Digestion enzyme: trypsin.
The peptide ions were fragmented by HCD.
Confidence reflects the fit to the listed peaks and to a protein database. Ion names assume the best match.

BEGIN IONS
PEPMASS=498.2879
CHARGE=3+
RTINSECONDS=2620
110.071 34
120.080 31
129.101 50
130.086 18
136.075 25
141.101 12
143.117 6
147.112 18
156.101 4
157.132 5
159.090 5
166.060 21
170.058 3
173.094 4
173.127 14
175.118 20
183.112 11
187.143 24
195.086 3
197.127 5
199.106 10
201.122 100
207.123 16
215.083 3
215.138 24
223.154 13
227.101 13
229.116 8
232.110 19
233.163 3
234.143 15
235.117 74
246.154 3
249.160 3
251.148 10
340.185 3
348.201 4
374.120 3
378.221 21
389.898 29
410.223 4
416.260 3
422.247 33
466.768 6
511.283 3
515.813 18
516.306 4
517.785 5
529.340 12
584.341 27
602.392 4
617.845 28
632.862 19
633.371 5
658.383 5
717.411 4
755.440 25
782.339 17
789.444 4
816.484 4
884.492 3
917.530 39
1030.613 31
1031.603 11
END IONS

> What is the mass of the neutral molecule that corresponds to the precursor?
1491.842 Da, from (m/z − 1.00728) × 3.

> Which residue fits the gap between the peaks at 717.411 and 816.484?
The match is valine (V): gap 99.073, residue mass 99.068.

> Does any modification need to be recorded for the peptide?
No, nothing to report.

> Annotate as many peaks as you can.
147.112 y1 +K, 234.143 y2 +S, 602.392 y5 +RLV, 717.411 y6 +D, 816.484 y7 +V, 917.530 y8 +T, 1030.613 y9 +I, 515.813 y9++, 584.341 y10++ +H, 389.898 y10+++, 632.862 y11++ +P, 422.247 y11+++, 229.116 b2 +DL, 129.101 y1-H2O, 130.086 y1-NH3, 215.138 y4-NH3++, 201.122 a2, 348.201 internal-LPH, 110.071 Imm-H

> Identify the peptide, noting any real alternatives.
DLPHITVDRLVSK - confident, 99%